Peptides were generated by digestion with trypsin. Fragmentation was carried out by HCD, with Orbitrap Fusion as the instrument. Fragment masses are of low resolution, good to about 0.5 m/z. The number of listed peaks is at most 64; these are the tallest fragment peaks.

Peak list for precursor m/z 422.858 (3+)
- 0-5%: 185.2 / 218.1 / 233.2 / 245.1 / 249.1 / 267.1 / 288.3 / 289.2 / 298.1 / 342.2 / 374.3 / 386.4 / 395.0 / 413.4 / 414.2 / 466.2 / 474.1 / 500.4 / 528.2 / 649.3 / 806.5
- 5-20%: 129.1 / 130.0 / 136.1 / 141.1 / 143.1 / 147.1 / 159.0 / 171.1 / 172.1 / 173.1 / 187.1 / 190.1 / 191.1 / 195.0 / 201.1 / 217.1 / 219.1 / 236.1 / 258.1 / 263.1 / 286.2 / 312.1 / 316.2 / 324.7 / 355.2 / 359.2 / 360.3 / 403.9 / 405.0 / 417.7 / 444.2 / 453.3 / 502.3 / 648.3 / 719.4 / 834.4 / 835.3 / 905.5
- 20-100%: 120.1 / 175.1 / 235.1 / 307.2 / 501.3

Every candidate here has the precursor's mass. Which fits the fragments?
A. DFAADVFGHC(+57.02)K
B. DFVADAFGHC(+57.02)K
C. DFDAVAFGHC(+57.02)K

It's B: DFVADAFGHC(+57.02)K. Matches (b and y ions) = 10 for A, 13 for B and 10 for C.

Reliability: confident
Assigned peaks:
235.1	a2
120.1	F immonium
501.3	y4
307.2	y2
834.4	y7
648.3	y5
719.4	y6
360.3	y6^2
263.1	b2
444.2	y3
217.1	y5^3 or b4^2
324.7	y5^2
453.3	y8^2
417.7	y7^2
502.3	y4 iso1
905.5	y8
147.1	y1
835.3	y7 iso1
649.3	y5 iso1
245.1	b2-H2O